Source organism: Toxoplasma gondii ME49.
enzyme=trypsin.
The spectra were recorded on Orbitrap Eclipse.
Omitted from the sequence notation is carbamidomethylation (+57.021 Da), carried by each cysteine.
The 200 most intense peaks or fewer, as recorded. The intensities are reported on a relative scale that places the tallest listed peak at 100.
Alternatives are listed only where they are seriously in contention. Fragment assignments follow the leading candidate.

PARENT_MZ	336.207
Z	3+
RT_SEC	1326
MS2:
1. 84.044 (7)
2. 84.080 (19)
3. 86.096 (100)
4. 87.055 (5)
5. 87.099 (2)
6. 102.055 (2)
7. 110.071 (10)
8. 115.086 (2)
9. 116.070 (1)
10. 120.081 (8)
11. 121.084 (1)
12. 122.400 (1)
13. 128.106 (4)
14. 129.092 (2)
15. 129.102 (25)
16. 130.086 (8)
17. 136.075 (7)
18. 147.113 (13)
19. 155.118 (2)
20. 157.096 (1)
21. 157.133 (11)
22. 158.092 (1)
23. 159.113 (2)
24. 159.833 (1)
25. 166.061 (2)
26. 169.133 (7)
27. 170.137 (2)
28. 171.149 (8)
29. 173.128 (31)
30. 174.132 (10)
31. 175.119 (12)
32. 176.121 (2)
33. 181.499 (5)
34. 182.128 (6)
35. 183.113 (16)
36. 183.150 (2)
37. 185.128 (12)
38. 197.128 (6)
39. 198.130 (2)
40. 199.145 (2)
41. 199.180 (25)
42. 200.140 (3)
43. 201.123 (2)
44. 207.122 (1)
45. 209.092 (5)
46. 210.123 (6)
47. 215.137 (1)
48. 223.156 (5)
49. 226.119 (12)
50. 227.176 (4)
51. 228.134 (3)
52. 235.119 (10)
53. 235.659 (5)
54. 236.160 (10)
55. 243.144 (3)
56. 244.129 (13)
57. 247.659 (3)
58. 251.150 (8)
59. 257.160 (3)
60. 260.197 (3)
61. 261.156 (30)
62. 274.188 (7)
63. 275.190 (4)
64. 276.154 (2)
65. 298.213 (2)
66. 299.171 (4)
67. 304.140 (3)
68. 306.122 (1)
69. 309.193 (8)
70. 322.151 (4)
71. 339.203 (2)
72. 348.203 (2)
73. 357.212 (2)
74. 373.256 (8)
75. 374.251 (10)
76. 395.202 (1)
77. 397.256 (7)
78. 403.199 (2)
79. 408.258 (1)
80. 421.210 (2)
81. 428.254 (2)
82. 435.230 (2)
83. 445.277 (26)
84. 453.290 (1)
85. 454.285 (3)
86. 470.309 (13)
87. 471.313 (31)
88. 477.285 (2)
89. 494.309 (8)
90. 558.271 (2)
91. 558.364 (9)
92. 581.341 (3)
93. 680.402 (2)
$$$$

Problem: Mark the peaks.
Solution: 147.113 -> y1 +K | 260.197 -> y2 +L | 397.256 -> y3 +H | 494.309 -> y4 +P | 247.659 -> y4^2 | 581.341 -> y5 +S | 680.402 -> y6 +V | 228.134 -> b2 +QV | 129.102 -> y1-18 | 130.086 -> y1-17 | 477.285 -> y4-17 | 210.123 -> b2-18 | 309.193 -> b3-18 | 408.258 -> b4-18 | 200.140 -> a2 | 298.213 -> internal VVV | 304.140 -> internal SPH-18 | 322.151 -> internal SPH | 348.203 -> internal PHL | 84.044 -> Imm-Q-17 | 84.080 -> Imm-K-17 | 86.096 -> Imm-L/I | 110.071 -> Imm-H | 87.099 -> Imm-L/I+i

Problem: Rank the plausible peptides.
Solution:
1. QVVVSPHLK - confident

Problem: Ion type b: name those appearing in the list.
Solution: b2.

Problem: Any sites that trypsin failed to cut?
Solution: The peptide contains none.

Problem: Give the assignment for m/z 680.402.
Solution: m/z 680.402 represents y6, namely the last 6 residues (VSPHLK), charge 1+.